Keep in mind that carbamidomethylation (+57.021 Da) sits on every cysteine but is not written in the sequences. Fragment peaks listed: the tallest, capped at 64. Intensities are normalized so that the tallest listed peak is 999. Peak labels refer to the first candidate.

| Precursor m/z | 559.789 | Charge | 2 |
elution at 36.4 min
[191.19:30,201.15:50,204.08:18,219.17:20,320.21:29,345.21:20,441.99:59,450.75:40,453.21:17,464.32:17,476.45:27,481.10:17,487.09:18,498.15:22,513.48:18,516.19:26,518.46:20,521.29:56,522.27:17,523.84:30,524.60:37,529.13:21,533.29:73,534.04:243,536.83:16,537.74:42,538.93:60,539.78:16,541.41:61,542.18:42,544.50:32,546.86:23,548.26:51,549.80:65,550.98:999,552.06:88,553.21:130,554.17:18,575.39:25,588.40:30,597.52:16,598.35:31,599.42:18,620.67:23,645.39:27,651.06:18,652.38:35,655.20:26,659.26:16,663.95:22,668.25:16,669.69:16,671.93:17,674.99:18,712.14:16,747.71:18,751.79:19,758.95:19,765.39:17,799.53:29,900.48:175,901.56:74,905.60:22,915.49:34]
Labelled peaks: 521.29 -> y5; 652.38 -> y6; 799.53 -> y7; 900.48 -> y8; 450.75 -> y8 2+; 320.21 -> b3; 598.35 -> b5; 655.20 -> b6; 915.49 -> b8; 201.15 -> b2-H2O; 191.19 -> a2; 550.98 -> prec-H2O 2+; 522.27 -> y5 isotope; 901.56 -> y8 isotope
Top candidate: AFTFMGFLGK
Confidence in the match: 99%
Modifications: none | Chemical formula: C55H79N11O12S | Calculated mass: 1117.5630 Da | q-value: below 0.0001 | From protein: Ribosomal RNA small subunit methyltransferase I (rsmI, A0AAC9QRT9) | Protein positions: 129-138 | Neutral mass: 1117.563 Da | Residues whose order the peaks leave open: A1-F2, F7-L8, G9-K10

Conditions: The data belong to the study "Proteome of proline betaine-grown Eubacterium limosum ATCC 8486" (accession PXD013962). The specimen is from Eubacterium limosum. Sample conditions: strain: ATCC 8486; material: cells; medium: defined medium with 50 mM proline betaine; treatment: growth substrate proline betaine. Proteolysis: trypsin. Data were collected on Orbitrap Fusion. Low-resolution MS/MS; allow 0.5 m/z on fragment masses.